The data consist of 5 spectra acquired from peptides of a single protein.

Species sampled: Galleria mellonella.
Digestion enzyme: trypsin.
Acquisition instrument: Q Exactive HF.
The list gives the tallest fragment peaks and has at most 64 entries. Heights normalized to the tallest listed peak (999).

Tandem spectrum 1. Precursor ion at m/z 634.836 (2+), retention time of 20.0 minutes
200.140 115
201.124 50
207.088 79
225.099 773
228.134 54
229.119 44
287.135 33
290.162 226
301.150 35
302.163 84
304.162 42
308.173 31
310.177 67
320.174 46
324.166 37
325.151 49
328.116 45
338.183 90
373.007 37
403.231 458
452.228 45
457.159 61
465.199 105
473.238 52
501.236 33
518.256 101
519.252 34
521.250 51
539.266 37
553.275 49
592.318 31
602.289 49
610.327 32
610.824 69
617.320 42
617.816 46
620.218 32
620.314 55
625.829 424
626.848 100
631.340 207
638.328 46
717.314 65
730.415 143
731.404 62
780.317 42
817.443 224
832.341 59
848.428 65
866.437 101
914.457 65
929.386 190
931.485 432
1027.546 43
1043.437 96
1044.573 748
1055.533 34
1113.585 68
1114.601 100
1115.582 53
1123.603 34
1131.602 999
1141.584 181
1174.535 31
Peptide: HSLNSVIDVER
Confidence: 99%
Close rivals: none
Labelled peaks:
ion	m/z
internal LN-CO	200.14
internal SL	201.12
b(2)-H2O	207.09
b(2)	225.10
internal LN	228.13
internal ID	229.12
y(2)-NH3	287.14
internal NSV	301.15
y(2)	304.16
b(3)-H2O	320.17
b(3)	338.18
y(3)	403.23
b(4)	452.23
y(4)-NH3	501.24
y(4)	518.26
b(5)-H2O	521.25
b(6)-H2O	620.31
prec-H2O²⁺	625.83
y(5)	631.34
b(6)	638.33
y(6)	730.42
y(7)	817.44
b(8)-H2O	848.43
b(8)	866.44
y(8)-NH3	914.46
y(8)	931.49
y(9)-NH3	1027.55
y(9)	1044.57
y(10)-H2O	1113.59
y(10)	1131.60

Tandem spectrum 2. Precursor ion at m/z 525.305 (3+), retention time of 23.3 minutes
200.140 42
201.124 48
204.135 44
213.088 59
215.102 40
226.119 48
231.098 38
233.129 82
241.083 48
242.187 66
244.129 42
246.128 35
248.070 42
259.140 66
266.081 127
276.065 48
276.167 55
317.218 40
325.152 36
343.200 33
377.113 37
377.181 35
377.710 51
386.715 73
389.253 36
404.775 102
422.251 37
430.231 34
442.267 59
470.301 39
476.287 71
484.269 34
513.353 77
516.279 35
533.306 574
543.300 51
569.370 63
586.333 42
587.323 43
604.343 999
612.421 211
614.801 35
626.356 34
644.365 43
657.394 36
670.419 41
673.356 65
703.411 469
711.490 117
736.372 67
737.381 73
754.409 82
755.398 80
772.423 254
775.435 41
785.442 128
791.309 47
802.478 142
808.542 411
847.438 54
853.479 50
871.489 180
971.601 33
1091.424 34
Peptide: VDKVTTQVVAGSLTR
Confidence: 99%
Close rivals: none
Labelled peaks:
ion	m/z
internal VT	201.12
b(2)	215.10
internal DK	244.13
y(2)-NH3	259.14
y(2)	276.17
b(3)	343.20
b(7)-H2O²⁺	377.71
b(7)²⁺	386.72
y(3)	389.25
internal VTTQ	430.23
b(4)	442.27
y(4)	476.29
y(5)-NH3	516.28
y(5)	533.31
y(6)-H2O	586.33
y(6)-NH3	587.32
y(6)	604.34
b(6)-H2O	626.36
b(6)	644.37
y(7)	703.41
b(7)-H2O	754.41
b(7)-NH3	755.40
b(7)	772.42
y(8)	802.48
b(8)-H2O	853.48
b(8)	871.49

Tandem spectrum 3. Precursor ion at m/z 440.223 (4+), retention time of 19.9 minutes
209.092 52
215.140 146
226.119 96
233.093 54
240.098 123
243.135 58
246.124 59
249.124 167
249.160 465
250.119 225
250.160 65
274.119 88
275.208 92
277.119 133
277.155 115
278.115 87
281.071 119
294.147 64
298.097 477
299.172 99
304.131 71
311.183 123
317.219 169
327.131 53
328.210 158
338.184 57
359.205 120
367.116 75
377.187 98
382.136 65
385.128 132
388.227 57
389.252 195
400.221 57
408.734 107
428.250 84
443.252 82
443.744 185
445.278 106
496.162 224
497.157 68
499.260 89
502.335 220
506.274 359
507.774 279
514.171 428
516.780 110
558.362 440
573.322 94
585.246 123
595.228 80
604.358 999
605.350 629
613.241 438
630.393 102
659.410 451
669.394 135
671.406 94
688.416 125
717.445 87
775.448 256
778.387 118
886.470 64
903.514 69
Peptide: C[+57.0215]HSEVIEQSWLNKK
Confidence: 99%
Close rivals: none
Labelled peaks:
ion	m/z
y(2)	275.21
b(2)	298.10
b(3)-H2O	367.12
b(3)	385.13
y(6)²⁺	388.23
y(3)	389.25
y(7)-H2O²⁺	443.25
y(7)-NH3²⁺	443.74
b(4)-H2O	496.16
y(4)	502.34
y(8)-H2O²⁺	507.77
b(4)	514.17
y(8)²⁺	516.78
y(9)²⁺	573.32
a(5)	585.25
b(5)-H2O	595.23
b(5)	613.24
y(5)	688.42
y(6)	775.45
y(7)	903.51

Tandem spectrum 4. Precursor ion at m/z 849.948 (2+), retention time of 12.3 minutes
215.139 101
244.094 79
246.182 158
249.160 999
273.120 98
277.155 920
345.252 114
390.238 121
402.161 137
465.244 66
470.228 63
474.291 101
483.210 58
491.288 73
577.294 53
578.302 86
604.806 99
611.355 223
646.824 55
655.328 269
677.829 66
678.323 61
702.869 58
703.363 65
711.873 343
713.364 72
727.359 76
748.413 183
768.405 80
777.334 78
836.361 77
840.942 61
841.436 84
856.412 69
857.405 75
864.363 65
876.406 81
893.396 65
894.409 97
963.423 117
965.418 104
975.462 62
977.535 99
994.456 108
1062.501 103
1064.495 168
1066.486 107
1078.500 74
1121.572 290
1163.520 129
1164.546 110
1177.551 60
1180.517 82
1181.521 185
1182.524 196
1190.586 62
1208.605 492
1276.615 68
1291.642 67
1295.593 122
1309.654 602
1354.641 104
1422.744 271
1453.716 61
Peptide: YLLTSGSTQHHEVVK
Confidence: 99%
Close rivals: none
Labelled peaks:
ion	m/z
internal LT	215.14
y(2)	246.18
a(2)	249.16
b(2)	277.16
y(3)	345.25
b(3)	390.24
internal HEVV	465.24
y(4)	474.29
b(4)	491.29
y(11)²⁺	604.81
y(5)	611.36
y(12)-NH3²⁺	646.82
y(12)²⁺	655.33
b(12)²⁺	677.83
y(13)-H2O²⁺	702.87
y(13)-NH3²⁺	703.36
y(13)²⁺	711.87
b(13)²⁺	727.36
y(6)	748.41
y(14)²⁺	768.41
prec-H2O²⁺	840.94
prec-NH3²⁺	841.44
y(10)	1121.57
y(11)-H2O	1190.59
y(11)	1208.61
y(12)-H2O	1291.64
y(12)	1309.65
b(12)	1354.64
y(13)	1422.74
b(13)	1453.72

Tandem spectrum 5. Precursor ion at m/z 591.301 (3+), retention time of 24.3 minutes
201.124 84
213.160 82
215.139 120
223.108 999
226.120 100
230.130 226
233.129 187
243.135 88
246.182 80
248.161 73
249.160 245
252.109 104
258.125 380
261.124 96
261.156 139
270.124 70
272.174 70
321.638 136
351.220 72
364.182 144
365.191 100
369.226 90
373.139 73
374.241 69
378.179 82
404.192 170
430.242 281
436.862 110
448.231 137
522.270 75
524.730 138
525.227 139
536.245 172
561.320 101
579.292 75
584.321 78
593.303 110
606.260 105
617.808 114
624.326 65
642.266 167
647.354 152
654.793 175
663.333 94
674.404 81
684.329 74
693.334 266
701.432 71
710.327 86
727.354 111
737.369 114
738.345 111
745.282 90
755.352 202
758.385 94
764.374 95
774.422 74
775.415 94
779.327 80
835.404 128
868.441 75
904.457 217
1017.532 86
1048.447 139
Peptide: KC[+57.0215]HSEIIEQSWLNK
Confidence: 99%
Close rivals: none
Labelled peaks:
ion	m/z
y(2)	261.16
b(5)²⁺	321.64
y(3)	374.24
b(6)²⁺	378.18
b(5)	642.27
y(5)	647.35
a(6)	727.35
b(6)	755.35
y(6)-NH3	758.39
y(6)	775.42
b(7)	868.44
y(7)	904.46
y(8)	1017.53
Apparently also in the isolation window: HVGDLGNIEATSDGGVTK [z=3] - y(2) 248.16, b(5) 522.27, b(6) 579.29, y(7) 663.33, b(7) 693.33

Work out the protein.
LOW QUALITY PROTEIN: uncharacterized protein LOC113519879 (LOC113519879, A0ABM3MZ11).